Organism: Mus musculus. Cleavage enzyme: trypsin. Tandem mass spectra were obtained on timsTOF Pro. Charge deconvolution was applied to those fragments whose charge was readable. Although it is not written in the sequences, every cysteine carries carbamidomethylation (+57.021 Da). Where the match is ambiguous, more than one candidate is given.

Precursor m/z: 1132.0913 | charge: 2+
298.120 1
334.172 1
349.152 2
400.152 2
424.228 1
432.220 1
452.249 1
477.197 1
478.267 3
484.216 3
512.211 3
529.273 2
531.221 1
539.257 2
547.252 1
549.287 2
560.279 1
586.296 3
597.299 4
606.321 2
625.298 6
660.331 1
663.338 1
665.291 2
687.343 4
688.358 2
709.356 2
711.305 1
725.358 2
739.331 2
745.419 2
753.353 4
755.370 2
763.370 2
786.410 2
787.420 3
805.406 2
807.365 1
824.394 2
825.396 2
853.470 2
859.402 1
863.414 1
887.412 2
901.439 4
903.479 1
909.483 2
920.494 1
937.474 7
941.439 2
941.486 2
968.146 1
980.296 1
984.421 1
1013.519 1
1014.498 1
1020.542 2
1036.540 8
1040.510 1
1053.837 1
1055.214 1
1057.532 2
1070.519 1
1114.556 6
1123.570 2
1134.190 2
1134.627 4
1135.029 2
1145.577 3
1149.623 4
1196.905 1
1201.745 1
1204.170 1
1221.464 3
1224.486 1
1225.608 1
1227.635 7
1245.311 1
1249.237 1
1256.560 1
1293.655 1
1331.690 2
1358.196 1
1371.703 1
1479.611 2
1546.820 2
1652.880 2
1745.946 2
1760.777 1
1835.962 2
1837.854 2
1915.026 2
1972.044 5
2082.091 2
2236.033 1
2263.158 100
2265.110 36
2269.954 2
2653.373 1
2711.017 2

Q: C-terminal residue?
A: Y (tyrosine).

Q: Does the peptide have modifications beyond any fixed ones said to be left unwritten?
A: No modification to report.

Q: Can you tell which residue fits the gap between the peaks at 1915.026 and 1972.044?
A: The peaks are 57.018 apart, matching glycine (G) with residue mass 57.021.

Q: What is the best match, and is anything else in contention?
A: YQGYIGAALVLGGVDVTGPHLY (confidence 0.99)

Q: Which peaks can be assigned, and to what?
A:
- y3, 432.220
- y4, 529.273
- y5, 586.296
- y6, 687.343
- y7, 786.410
- y8, 901.439
- y10, 1057.532
- y11, 1114.556
- y12, 1227.635
- y19, 1915.026
- y20, 1972.044
- b3, 349.152
- b4, 512.211
- b5, 625.298
- b7, 753.353
- b8, 824.394
- b9, 937.474
- b10, 1036.540
- b11, 1149.623
- b21, 2082.091
- b6-NH3, 665.291
- b8-NH3, 807.365
- a4, 484.216
- a5, 597.299
- a7, 725.358
- a9, 909.483
- p-NH3^2, 1123.570
- p, 2263.158
- internal GYI, 334.172
- b8 iso1, 825.396